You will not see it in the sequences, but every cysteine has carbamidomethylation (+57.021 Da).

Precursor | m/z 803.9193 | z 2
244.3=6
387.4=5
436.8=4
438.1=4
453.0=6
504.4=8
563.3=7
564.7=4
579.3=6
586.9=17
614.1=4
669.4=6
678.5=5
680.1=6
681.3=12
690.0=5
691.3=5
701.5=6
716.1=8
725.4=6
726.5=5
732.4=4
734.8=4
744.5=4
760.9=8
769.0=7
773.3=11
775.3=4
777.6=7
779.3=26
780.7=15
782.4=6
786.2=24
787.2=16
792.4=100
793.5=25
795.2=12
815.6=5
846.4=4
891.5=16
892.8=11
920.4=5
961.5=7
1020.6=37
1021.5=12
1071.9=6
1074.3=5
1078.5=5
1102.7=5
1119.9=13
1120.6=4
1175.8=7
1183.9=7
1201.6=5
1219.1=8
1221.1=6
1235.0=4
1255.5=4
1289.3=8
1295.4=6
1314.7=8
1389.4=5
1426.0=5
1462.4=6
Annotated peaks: y7 (792.4), y8 (891.5), y9 (1020.6), y13²⁺ (690.0), b4 (387.4), b7 (716.1), b8 (815.6), y10-NH3 (1102.7), p-H2O²⁺ (795.2), y7 isotope (793.5), y9 isotope (1021.5)
Suggested sequence: DIASTVQ(+0.98)VPSNSLFK - 85%
Molecular formula: C71H115N17O25 | Error: -0.6 ppm | Share of listed intensity explained: 37% | Backbone bonds with an ion: 5 of 14 | Order taken from the database: D1-I2, A3-S4, T5-V6, P9-K15

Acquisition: The sample under study is from Verticillium longisporum. Conditions of this sample: strain: Vl43; material: culture supernatant (exoproteome); medium: simulated xylem medium; time: 4 days in test medium after 4 days pre-culture. Protein cleavage by trypsin. How were the spectra acquired? On LTQ Orbitrap Velos, using CID. Low-resolution MS/MS; allow 0.5 m/z on fragment masses.